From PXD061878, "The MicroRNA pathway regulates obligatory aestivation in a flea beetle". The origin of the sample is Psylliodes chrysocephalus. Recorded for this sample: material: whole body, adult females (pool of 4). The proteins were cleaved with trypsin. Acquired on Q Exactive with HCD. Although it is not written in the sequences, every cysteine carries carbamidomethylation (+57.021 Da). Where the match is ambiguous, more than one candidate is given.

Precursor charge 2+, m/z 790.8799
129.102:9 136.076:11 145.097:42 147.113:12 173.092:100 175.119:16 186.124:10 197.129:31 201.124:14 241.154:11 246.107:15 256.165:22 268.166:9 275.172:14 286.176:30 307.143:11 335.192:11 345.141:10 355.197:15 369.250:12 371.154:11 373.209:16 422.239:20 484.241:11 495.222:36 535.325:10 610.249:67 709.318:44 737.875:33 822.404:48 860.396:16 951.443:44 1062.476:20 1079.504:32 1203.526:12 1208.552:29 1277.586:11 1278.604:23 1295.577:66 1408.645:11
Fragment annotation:
mz,ion
147.113,y1 +K
335.192,y3 +ST
495.222,y4 +C
610.249,y5 +D
709.318,y6 +V
822.404,y7 +L
951.443,y8 +E
1079.504,y9 +Q
1208.552,y10 +E
1295.577,y11 +S
173.092,b2 +TA
286.176,b3 +L
373.209,b4 +S
129.102,y1-H2O
1062.476,y9-NH3
268.166,b3-H2O
355.197,b4-H2O
484.241,b5-H2O
145.097,a2
201.124,internal LS
345.141,internal SEQ
Peptide call: TALSEQELVDCSTK (secure)
Elemental formula: C64H109N17O27S; Theoretical neutral mass: 1579.7400 Da; Mass error: +3.3 ppm; Intensity explained: 69%; Protein match: Uncharacterized protein (PSYICH_LOCUS68, A0A9P0CHE6); Residues: 153-166; Taxon: Psylliodes chrysocephalus; Precursor neutral mass: 1579.745 Da